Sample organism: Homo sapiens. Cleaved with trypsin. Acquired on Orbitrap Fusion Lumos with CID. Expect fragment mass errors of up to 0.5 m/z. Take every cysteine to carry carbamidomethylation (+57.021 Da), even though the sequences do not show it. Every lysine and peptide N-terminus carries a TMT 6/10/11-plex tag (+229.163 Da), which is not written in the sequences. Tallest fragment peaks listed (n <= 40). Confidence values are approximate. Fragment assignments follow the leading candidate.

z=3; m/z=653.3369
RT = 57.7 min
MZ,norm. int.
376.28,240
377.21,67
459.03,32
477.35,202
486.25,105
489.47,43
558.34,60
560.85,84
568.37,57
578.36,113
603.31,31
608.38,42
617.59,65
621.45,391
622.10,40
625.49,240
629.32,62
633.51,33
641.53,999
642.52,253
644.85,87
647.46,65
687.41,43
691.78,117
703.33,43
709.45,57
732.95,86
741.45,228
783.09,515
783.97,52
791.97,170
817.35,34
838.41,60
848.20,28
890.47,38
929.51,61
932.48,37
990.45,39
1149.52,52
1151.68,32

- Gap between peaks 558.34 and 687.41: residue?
  The interval measures 129.07 and matches glutamate (E), residue mass 129.04.

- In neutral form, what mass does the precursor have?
  Taking the proton mass 1.00728 off the m/z and then multiplying by 3 gives 1956.989 Da.

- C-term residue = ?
  Lysine, written K.

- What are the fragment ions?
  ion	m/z
y1 +K	376.28
y2 +T	477.35
y3 +T	578.36
y4 +M	709.45
y5 +E	838.41
b4	558.34
b5 +E	687.41
b8 +GTS	932.48
b10^2+ +GM	560.85
b11^2+ +E	625.49
b14^2+ +MTT	791.97
y11-H2O^2+	691.78
b9-H2O^2+	486.25
b14-H2O^2+	783.09
b13^2+ or y12-H2O^2+	741.45
y1 isotope	377.21

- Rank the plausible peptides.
  - GTAVEGTSGMEMTTK (prob. 0.99)

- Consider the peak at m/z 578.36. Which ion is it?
  The annotation at m/z 578.36 is y3, which stands for the last 3 residues (TTK), charge 1+.

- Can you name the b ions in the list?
  b4, b5, b8, b10, b11 and b14.

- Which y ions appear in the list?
  y1, y2, y3, y4 and y5.

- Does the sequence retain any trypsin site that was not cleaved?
  The peptide contains none.